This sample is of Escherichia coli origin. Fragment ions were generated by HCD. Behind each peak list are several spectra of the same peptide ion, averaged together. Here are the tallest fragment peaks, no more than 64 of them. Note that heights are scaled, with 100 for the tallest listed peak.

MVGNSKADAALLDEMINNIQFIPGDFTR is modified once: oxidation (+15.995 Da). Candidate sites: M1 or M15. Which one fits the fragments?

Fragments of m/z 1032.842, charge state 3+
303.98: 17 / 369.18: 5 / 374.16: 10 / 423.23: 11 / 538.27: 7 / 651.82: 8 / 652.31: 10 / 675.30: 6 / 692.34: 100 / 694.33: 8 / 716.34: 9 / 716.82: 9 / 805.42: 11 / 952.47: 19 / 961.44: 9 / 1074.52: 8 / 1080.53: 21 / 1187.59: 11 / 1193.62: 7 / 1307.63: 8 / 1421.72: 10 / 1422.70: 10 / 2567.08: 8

The modification lies on M1, hence M[Oxidation]VGNSKADAALLDEMINNIQFIPGDFTR. On the basis of b14^2 at 716.34, b10 at 961.44 and b12 at 1187.59, the site that fits is M1, not M15.

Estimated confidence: secure
Identified fragments: y3 (423.23); y4 (538.27); y6 (692.34); y7 (805.42); y8 (952.47); y9 (1080.53); y10 (1193.62); y11 (1307.63); y12 (1421.72); b10 (961.44); b11 (1074.52); b12 (1187.59); b13^2 (651.82); b14^2 (716.34); y6-17 (675.30); b13^2+i (652.31)